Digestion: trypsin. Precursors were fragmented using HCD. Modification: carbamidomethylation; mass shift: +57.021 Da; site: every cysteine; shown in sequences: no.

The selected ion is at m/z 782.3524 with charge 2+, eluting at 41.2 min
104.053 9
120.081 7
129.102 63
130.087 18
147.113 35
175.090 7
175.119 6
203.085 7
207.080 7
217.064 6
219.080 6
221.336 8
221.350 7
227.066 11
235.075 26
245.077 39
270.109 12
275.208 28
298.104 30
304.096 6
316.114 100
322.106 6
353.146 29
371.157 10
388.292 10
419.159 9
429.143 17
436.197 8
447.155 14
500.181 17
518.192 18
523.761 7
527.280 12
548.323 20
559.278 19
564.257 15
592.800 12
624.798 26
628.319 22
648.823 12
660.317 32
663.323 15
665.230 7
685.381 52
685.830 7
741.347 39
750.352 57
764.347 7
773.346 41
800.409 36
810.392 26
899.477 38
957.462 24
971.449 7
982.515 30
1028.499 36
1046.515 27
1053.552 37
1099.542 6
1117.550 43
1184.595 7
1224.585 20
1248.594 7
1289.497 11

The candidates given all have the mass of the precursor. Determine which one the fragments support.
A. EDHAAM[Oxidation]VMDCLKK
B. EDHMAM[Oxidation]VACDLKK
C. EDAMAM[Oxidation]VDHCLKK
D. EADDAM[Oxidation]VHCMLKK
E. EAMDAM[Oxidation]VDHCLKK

Select C (EDAMAM[Oxidation]VDHCLKK).

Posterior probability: 0.99
Fragment matches: y1 at 147.113; y2 at 275.208; y3 at 388.292; y4 at 548.323; y5 at 685.381; y6 at 800.409; y7 at 899.477; y8 at 1046.515; y8^2+ at 523.761; y9 at 1117.550; y9^2+ at 559.278; y10 at 1248.594; y10^2+ at 624.798; y11^2+ at 660.317; b2 at 245.077; b3 at 316.114; b4 at 447.155; b5 at 518.192; b6 at 665.230; b11 at 1289.497; y1-H2O at 129.102; y1-NH3 at 130.087; y8-CH4SO at 982.515; y8-H2O at 1028.499; y9-CH4SO at 1053.552; y9-H2O at 1099.542; y9-CH4SO^2+ at 527.280; y10-CH4SO at 1184.595; y10-CH4SO^2+ at 592.800; y11-CH4SO^2+ at 628.319; b2-H2O at 227.066; b3-H2O at 298.104; b4-H2O at 429.143; b5-H2O at 500.181; a4 at 419.159; precursor-CH4SO^2+ at 750.352; precursor-H2O^2+ at 773.346; internal AM-CO at 175.090; internal AM at 203.085; internal AM[Oxidation] at 219.080; imm M at 104.053